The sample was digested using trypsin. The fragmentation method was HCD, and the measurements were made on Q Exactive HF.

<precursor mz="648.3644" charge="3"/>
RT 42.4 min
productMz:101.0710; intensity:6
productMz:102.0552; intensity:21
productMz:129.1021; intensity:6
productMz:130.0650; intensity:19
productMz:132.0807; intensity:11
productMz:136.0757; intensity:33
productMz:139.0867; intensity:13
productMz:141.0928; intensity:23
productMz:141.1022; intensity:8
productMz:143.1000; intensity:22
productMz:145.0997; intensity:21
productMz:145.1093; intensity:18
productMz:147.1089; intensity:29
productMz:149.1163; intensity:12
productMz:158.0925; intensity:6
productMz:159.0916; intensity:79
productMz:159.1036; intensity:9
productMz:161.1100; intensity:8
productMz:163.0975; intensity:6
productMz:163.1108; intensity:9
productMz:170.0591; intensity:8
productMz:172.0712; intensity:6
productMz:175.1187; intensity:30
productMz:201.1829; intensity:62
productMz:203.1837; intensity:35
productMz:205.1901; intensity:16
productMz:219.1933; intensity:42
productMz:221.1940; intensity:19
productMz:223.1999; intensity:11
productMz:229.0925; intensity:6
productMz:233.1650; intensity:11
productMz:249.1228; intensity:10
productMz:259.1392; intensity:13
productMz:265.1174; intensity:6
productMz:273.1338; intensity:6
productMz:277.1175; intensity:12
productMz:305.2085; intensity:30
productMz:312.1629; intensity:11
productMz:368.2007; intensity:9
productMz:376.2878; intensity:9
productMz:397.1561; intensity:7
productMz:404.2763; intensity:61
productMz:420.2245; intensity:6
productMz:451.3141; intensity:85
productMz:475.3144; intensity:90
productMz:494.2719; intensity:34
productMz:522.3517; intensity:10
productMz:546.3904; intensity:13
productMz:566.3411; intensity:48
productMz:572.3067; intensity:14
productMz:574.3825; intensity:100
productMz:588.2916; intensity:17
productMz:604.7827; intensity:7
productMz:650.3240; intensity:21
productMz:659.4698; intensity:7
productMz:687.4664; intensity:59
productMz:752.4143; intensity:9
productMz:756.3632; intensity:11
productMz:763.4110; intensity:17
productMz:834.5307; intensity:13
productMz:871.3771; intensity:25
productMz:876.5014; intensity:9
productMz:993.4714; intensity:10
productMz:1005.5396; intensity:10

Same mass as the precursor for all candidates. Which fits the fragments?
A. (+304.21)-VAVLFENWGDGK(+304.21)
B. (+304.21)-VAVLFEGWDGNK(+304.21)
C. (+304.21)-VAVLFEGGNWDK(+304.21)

Select C ((+304.21)-VAVLFEGGNWDK(+304.21)).

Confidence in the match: confident
Assigned peaks: Imm-E 102.06 | Imm-W 159.09 | int(GN) 172.07 | int(GGN) 229.09 | int(FE-CO) 249.12 | int(FE) 277.12 | tag ion 305.21 | y3-NH3²⁺ 368.20 | a1 376.29 | b1 404.28 | y1 451.31 | b2 475.31 | a3 546.39 | y2 566.34 | b3 574.38 | a4 659.47 | b4 687.47 | y3 752.41 | b5 834.53